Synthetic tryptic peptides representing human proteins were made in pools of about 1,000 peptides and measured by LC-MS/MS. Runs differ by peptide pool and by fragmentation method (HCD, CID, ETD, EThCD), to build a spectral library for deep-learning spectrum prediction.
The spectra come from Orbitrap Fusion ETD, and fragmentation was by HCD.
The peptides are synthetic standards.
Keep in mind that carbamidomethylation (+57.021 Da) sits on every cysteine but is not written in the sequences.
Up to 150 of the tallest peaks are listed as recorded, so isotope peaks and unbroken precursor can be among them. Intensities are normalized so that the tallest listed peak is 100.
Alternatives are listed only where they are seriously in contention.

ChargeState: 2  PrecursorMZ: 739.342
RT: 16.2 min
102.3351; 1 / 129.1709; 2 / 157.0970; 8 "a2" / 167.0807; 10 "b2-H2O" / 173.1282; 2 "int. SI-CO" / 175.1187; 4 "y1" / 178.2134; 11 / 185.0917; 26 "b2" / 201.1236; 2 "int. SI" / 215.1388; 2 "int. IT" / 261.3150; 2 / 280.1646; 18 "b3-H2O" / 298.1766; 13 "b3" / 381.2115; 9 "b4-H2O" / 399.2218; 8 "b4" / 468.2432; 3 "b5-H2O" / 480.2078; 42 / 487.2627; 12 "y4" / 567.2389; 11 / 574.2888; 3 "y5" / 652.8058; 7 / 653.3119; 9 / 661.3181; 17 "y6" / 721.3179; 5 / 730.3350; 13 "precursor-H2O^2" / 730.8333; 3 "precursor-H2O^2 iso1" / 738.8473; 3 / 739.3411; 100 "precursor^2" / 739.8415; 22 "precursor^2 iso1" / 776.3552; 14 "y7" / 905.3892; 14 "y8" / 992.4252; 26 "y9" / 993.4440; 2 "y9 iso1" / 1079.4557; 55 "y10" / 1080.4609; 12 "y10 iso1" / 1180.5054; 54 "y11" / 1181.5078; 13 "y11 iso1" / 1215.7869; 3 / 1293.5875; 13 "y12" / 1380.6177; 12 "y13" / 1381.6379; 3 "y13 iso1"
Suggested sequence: PSITSSEDSSPSQR
Probability correct: 0.99
Calculated mass: 1476.6692 Da | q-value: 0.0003 | Observed mass: 1476.669 Da